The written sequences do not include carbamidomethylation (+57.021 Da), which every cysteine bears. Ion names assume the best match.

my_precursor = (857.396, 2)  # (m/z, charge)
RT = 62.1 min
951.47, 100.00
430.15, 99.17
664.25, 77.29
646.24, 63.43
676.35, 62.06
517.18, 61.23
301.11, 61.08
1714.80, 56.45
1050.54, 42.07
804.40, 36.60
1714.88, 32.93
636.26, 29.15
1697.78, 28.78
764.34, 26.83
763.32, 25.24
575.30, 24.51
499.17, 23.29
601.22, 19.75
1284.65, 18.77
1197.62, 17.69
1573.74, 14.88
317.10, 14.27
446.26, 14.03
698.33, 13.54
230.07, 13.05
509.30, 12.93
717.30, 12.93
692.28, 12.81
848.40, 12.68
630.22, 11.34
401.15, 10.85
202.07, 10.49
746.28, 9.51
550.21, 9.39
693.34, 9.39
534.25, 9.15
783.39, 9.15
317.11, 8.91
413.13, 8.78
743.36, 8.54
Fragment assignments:
  951.47 y8+
  430.15 b4+
  664.25 b6+
  646.24 b6-H2O+
  676.35 y6+
  517.18 b5+
  301.11 b3+
  1050.54 y9+
  804.40 y7+
  636.26 a6+
  763.32 b7+
  575.30 y5+
  499.17 b5-H2O+
  1284.65 y11+
  1197.62 y10+
  446.26 y4+
  698.33 y12-H2O++
  230.07 b2+
  848.40 precursor-H2O++
  746.28 b7-NH3+
  413.13 b4-NH3+
Sequence: NDAESFVFQTEDALK
Probability: 0.99
Close rivals: n/a
Mods: none
Formula: C75H112N18O28
Share of listed intensity explained: 72%
Cleavages seen: 10 of 14

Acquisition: Enzymatic digestion was performed using trypsin.